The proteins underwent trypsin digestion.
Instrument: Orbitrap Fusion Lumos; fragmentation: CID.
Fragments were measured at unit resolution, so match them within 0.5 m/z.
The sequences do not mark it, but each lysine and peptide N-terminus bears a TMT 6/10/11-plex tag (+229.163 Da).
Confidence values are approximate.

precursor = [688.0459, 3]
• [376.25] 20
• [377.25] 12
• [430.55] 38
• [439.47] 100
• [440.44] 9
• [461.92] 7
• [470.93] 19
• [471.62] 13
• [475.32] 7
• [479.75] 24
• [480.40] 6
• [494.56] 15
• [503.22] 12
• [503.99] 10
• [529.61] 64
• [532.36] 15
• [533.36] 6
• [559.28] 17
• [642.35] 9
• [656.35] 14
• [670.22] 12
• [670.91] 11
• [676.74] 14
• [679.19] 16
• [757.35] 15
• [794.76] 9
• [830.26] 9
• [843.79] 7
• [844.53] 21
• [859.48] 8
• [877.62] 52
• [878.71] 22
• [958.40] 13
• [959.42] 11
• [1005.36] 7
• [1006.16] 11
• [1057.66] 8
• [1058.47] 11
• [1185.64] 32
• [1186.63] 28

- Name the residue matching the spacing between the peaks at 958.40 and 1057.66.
  The match is valine (V): gap 99.26, residue mass 99.07.

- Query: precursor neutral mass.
  First m/z − 1.00728, then × 3: 2061.116 Da.

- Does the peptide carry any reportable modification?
  Yes (oxidation on M12).

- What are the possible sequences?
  {"VNPTTSEVQPTM(ox)GVK": "99%"}

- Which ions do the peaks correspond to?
  376.25,y1
439.47,y6++
470.93,b7-H2O++
475.32,y2
479.75,b7++
503.22,y7++
529.61,b8++
532.36,y3
533.36,y3 iso1
679.19,y4
794.76,b13++
843.79,b14++
859.48,y6-H2O
877.62,y6
878.71,y6 iso1
958.40,b7
1005.36,y7
1057.66,b8
1185.64,b9
1186.63,b9 iso1

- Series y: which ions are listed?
  y1, y2, y3, y4, y6 and y7.

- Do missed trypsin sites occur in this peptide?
  Missed sites: 0.